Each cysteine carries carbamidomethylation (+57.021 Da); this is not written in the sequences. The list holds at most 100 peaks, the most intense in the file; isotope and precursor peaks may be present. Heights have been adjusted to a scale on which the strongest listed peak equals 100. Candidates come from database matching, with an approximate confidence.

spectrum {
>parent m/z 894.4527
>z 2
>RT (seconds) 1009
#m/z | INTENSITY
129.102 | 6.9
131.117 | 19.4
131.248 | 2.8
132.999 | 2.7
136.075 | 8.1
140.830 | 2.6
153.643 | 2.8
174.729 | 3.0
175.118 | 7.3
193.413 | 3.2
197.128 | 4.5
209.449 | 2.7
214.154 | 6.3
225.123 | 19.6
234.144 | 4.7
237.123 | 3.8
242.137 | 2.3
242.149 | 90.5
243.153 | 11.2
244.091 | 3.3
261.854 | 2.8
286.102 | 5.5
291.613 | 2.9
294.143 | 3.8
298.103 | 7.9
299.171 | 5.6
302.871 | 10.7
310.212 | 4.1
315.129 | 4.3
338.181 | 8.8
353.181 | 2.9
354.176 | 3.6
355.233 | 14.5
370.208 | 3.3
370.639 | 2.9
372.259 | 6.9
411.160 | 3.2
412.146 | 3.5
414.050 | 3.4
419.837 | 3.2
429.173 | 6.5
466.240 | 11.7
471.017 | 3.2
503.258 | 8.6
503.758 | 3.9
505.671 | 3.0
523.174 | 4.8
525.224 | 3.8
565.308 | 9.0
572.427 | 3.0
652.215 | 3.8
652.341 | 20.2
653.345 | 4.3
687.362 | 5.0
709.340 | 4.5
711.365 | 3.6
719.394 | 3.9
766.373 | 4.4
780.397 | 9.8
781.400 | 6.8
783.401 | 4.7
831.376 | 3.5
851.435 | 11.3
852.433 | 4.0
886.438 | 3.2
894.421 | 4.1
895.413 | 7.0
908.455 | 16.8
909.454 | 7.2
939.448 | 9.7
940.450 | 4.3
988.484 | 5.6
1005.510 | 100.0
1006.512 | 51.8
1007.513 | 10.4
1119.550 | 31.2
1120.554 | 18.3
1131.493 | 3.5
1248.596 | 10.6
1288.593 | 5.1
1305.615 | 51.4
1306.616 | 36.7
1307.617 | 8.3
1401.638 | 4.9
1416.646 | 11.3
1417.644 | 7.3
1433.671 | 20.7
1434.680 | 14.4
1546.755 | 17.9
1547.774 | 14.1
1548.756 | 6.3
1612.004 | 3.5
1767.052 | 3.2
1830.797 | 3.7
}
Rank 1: LQIQGENPGAQSVQYR
Confidence in the match: 99%
Next best: -
Elemental formula: C76H122N24O26 | Calculated monoisotopic mass: 1786.8962 Da | Matched intensity: 75% | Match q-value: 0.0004 | Protein's organism: Mus musculus
Labelled peaks:
  136.075 Y immonium
  175.118 y1
  214.154 a2
  225.123 b2-17
  242.149 b2
  243.153 b2 iso1
  244.091 internal-EN
  299.171 internal-IQG
  315.129 internal-QGE
  338.181 y2
  354.176 internal-PGAQ
  355.233 b3
  370.208 internal-QIQ
  429.173 internal-QGEN
  466.240 y3
  503.258 y9^2
  503.758 y9^2 iso1
  565.308 y4
  652.341 y5
  653.345 y5 iso1
  766.373 b7-17
  780.397 y6
  781.400 y6 iso1
  783.401 b7
  851.435 y7
  852.433 y7 iso1
  908.455 y8
  909.454 y8 iso1
  988.484 y9-17
  1005.510 y9
  1006.512 y9 iso1
  1007.513 y9 iso2
  1119.550 y10
  1120.554 y10 iso1
  1248.596 y11
  1288.593 y12-17
  1305.615 y12
  1306.616 y12 iso1
  1307.617 y12 iso2
  1416.646 y13-17
  1417.644 y13-17 iso1
  1433.671 y13
  1434.680 y13 iso1
  1546.755 y14

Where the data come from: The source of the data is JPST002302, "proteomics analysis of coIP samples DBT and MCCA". The sample was taken from Mus musculus. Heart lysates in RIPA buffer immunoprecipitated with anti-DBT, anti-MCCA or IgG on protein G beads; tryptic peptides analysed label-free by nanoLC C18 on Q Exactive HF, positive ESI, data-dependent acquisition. Conditions of this sample: genotype: wild type; treatment: anti-MCCA antibody pull-down. Proteolysis: trypsin. MS2 fragmentation method: HCD.